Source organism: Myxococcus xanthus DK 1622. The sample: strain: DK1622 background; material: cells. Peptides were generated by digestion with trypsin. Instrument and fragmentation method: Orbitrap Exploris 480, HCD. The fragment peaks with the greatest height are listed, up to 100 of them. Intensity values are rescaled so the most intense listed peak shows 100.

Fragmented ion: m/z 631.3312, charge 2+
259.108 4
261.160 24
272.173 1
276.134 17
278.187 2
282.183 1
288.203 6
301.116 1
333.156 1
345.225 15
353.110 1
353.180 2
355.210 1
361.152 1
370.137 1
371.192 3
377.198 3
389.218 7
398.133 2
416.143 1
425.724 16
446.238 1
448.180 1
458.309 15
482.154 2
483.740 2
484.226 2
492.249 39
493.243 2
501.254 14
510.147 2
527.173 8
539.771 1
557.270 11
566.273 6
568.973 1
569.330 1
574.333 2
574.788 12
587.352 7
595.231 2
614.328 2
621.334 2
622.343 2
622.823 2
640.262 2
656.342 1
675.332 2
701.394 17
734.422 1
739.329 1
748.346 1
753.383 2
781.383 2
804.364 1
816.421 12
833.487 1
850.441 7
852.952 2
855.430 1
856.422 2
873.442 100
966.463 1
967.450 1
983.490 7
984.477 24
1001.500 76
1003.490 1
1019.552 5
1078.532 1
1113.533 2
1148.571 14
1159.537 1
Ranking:
* IFQGDNELVAR - 99%
Mods: none
Calculated mass: 1260.6463 Da
Matched intensity: 77%
Backbone bonds with an ion: 8 of 10
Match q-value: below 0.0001
Measured neutral mass: 1260.648 Da
Order not shown by the fragments: V9-R11
Ions assigned: 261.160 [b2], 276.134 [internal-FQ], 301.116 [internal-QGD], 333.156 [internal-FQG], 345.225 [y3], 389.218 [b3], 416.143 [internal-GDNE], 446.238 [b4], 448.180 [internal-FQGD], 458.309 [y4], 492.249 [y9-H2O²⁺], 501.254 [y9²⁺], 566.273 [y10-NH3²⁺], 574.788 [y10²⁺], 587.352 [y5], 622.823 [prec-NH3²⁺], 701.394 [y6], 816.421 [y7], 855.430 [y8-H2O], 856.422 [y8-NH3], 873.442 [y8], 983.490 [y9-H2O], 984.477 [y9-NH3], 1001.500 [y9], 1148.571 [y10]